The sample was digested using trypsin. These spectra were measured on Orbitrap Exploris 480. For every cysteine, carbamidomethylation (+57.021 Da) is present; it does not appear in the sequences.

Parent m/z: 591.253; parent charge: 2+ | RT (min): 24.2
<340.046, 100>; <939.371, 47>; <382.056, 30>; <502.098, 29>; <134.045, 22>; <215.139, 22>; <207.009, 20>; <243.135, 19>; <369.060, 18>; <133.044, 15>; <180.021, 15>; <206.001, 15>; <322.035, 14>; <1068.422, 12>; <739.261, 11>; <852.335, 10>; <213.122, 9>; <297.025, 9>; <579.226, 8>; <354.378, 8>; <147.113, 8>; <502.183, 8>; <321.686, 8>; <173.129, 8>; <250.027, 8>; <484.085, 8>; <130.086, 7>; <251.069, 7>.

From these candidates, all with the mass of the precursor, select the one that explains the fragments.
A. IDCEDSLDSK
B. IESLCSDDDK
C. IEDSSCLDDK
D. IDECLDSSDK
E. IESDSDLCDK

Candidate B: IESLCSDDDK.

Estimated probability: 0.99
Explained peaks: 130.086: y1-NH3+, 133.044: immonium C(cam), 147.113: y1+, 215.139: a2+, 243.135: b2+, 579.226: y5+, 739.261: y6+, 852.335: y7+, 939.371: y8+, 1068.422: y9+